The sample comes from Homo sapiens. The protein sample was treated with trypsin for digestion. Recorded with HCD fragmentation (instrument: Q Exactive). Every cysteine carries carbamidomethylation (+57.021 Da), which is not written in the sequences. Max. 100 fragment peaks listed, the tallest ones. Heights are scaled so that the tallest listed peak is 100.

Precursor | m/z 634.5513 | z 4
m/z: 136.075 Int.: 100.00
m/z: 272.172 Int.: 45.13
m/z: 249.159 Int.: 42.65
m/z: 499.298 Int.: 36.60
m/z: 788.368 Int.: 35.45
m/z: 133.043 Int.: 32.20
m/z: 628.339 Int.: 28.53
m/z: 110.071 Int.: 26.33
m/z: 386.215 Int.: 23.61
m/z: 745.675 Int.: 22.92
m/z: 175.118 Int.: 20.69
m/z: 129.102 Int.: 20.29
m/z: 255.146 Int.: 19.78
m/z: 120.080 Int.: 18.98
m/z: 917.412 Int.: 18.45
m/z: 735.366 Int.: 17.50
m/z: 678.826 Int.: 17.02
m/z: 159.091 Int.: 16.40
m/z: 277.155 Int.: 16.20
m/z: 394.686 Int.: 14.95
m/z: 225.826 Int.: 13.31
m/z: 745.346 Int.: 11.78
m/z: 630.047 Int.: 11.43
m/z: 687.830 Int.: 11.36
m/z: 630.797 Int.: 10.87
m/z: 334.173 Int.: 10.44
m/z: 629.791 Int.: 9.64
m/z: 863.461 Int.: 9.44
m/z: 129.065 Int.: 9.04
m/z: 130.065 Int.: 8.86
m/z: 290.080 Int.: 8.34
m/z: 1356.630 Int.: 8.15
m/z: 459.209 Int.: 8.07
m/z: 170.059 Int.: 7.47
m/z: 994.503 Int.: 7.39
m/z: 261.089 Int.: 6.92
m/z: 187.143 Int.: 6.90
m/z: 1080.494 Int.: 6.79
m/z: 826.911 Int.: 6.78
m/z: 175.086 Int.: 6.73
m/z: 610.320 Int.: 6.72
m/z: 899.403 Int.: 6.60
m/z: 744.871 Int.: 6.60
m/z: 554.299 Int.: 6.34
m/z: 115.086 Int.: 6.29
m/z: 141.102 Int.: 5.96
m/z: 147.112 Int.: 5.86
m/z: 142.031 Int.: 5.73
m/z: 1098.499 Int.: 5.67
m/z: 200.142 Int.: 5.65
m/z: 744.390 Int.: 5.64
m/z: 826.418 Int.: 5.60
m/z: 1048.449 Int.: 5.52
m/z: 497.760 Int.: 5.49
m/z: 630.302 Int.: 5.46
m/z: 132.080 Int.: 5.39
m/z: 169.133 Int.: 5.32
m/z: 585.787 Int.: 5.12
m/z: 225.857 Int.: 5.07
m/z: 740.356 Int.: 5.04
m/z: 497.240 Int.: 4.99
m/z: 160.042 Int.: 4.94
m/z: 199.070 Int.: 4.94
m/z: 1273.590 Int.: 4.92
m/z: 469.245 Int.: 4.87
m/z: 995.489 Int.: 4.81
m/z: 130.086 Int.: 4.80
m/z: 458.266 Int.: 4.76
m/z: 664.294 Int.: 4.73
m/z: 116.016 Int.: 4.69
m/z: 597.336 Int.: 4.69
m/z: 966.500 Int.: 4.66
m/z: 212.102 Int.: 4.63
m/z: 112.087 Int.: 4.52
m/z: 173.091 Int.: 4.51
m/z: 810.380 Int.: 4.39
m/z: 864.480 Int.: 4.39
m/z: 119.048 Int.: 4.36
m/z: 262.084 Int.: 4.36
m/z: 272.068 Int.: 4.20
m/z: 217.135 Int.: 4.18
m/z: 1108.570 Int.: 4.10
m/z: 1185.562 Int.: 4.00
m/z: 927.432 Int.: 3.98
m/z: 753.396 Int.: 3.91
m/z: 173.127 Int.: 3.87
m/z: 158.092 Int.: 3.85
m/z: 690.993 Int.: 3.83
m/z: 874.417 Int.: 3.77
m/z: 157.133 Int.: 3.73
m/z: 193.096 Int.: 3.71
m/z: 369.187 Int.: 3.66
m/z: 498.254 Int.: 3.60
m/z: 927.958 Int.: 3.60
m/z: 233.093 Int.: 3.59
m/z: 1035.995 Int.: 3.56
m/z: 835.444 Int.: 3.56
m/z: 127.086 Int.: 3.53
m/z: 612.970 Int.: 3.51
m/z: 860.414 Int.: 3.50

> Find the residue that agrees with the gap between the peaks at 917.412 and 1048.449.
Delta = 131.037; match: methionine (M) (residue mass 131.040).

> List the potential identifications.
YLGYIKDYEGATLMECELNPR [very strong]

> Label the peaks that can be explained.
175.118 -> y1 +R | 272.172 -> y2 +P | 386.215 -> y3 +N | 499.298 -> y4 +L | 628.339 -> y5 +E | 788.368 -> y6 +C | 394.686 -> y6²⁺ | 917.412 -> y7 +E | 459.209 -> y7²⁺ | 1048.449 -> y8 +M | 899.403 -> y15²⁺ | 277.155 -> b2 +YL | 334.173 -> b3 +G | 497.240 -> b4 +Y | 610.320 -> b5 +I | 1273.590 -> b11 | 687.830 -> b12²⁺ +T | 874.417 -> b15²⁺ +LME | 158.092 -> y1-NH3 | 255.146 -> y2-NH3 | 369.187 -> y3-NH3 | 835.444 -> b7-H2O | 1185.562 -> b10-NH3 | 1356.630 -> b12-H2O | 678.826 -> b12-H2O²⁺ | 735.366 -> b13-H2O²⁺ | 249.159 -> a2 | 469.245 -> a4 | 630.047 -> precursor-H2O⁴⁺ | 630.302 -> precursor-NH3⁴⁺ | 129.065 -> internal GA | 173.091 -> internal AT | 212.102 -> internal NP | 233.093 -> internal ME-CO | 261.089 -> internal ME | 262.084 -> internal EC-CO | 272.068 -> internal EC-H2O | 290.080 -> internal EC | 112.087 -> R-NH3 immonium | 133.043 -> C(cam) immonium | 136.075 -> Y immonium

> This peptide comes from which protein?
Histone acetyltransferase KAT2A (KAT2A, Q92830), residues 638 to 658.

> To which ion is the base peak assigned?
You are looking at Y immonium at m/z 136.075, which corresponds to the immonium ion of tyrosine.

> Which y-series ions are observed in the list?
y1, y2, y3, y4, y5, y6, y7, y8 and y15.

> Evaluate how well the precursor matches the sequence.
We calculate m/z 634.5528, so the error is -2.4 ppm.